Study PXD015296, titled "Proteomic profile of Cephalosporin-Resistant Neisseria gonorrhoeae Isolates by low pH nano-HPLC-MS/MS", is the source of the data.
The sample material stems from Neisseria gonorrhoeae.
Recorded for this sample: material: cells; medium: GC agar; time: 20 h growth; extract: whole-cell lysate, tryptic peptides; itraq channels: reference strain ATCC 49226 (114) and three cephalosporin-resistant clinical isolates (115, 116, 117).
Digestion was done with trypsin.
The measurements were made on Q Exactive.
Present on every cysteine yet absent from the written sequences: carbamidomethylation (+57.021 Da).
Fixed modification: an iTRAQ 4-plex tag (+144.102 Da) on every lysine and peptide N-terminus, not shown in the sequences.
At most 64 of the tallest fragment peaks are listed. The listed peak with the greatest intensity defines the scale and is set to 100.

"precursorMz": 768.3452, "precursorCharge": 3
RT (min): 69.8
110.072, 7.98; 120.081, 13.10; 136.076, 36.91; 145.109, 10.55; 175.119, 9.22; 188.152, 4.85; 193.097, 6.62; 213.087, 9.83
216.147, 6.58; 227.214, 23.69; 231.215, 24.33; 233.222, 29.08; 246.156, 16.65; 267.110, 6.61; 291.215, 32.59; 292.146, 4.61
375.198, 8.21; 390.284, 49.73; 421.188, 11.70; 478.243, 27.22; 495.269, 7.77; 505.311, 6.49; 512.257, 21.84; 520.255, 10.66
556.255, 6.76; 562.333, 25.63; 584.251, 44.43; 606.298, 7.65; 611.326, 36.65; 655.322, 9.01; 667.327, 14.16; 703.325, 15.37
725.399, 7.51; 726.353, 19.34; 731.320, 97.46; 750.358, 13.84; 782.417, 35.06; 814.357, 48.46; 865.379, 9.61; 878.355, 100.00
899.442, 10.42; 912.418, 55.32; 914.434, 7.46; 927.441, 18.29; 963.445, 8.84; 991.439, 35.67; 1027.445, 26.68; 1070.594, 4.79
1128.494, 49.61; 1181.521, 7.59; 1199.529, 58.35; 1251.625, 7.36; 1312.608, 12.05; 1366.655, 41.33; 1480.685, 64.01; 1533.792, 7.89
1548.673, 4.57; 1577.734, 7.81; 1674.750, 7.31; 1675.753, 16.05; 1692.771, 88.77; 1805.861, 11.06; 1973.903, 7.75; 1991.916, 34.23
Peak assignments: y1 = 175.119, y2 = 246.156, y3 = 375.198, y4 = 512.257, y5 = 611.326, y6 = 726.353, y8 = 912.418, y9 = 1027.445, y10 = 1128.494, y11 = 1199.529, y12 = 1312.608, b1 = 292.146, b2 = 421.188, b3 = 584.251, b4 = 731.320, b5 = 878.355, b6 = 991.439, y11-18 = 1181.521, b3-64 = 520.255, b5-64 = 814.357, b6-64 = 927.441, a3 = 556.255, a4 = 703.325, a6 = 963.445, int HE = 267.110, immonium H = 110.072, immonium F = 120.081, immonium Y = 136.076, cleaved tag = 145.109
Proposed peptide: M[Oxidation]EYFM[Oxidation]LLATDGEDVHEAR
How sure: good, 90%
Mods: oxidation on M1 and oxidation on M5
Chemical formula: C96[13C]3H151N24[15N]O34S2
Monoisotopic mass: 2302.0368 Da
Mass error: -10.0 ppm
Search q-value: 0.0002
Source protein: Enzyme (yciI, A0A1D3FJW3)
Location: 1-18
Protein's organism: Neisseria gonorrhoeae
Residues whose order the peaks leave open: G11-E12
Another precursor seems to contribute: AFDQSGDKNDNPDIADYMGYGDVK, charge 4, m/z 767.61; its peaks: y1 = 291.215, y2 = 390.284, b3 = 478.243, y3 = 505.311, y4 = 562.333, b4 = 606.298, y5 = 725.399, b6 = 750.358, y6 = 782.417, b7 = 865.379, b9 = 1251.625, b10 = 1366.655, b11 = 1480.685, b12 = 1577.734, b13 = 1692.771, b14 = 1805.861, b16 = 1991.916